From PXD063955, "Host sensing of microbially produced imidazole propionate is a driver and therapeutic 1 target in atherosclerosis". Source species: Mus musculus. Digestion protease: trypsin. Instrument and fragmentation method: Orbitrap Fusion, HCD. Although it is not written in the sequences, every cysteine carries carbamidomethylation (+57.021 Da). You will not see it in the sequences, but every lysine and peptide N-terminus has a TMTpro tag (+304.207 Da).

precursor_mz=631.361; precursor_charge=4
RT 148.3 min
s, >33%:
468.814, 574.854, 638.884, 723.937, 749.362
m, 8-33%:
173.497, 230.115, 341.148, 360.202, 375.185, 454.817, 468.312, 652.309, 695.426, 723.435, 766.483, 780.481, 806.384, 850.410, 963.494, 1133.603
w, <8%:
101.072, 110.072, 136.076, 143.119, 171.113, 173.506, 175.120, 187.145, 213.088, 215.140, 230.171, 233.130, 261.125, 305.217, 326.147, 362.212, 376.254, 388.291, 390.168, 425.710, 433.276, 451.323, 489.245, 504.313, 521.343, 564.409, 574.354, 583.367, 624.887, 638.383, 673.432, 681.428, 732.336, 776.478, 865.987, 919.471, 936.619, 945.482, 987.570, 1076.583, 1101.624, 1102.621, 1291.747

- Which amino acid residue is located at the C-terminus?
  R = arginine.

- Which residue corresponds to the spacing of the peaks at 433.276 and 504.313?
  Difference 71.037, in line with alanine (A) (residue mass 71.037).

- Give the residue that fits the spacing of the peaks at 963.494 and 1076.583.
  The gap equals 113.089 and corresponds to leucine or isoleucine (L/I), which has a residue mass of 113.084.

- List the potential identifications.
  AGAKPDQIGIITPYEGQR
Reliability: very high, 99%
Could also be: none

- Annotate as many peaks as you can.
  Q immonium 101.072 | Y immonium 136.076 | int. IG-CO 143.119 | int. IG 171.113 | y1 175.120 | int. IT-CO 187.145 | int. PD 213.088 | int. IT 215.140 | int. PY-CO 233.130 | int. PY 261.125 | intact tag 305.217 | int. PDQ 341.148 | y3 360.202 | y6++ 375.185 | b1 376.254 | int. PYE 390.168 | y7++ 425.710 | b2 433.276 | b4++ 468.814 | y4 489.245 | b3 504.313 | b6++ 574.854 | b7++ 638.884 | y5 652.309 | b8++ 695.426 | b9++ 723.937 | y6-NH3 732.336 | y6 749.362 | b10++ 780.481 | y7 850.410 | b4 936.619 | y8-H2O 945.482 | y8 963.494 | y9 1076.583 | b16-H2O++ 1101.624 | y10 1133.603

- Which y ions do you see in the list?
  y1, y3, y4, y5, y6, y7, y8, y9 and y10.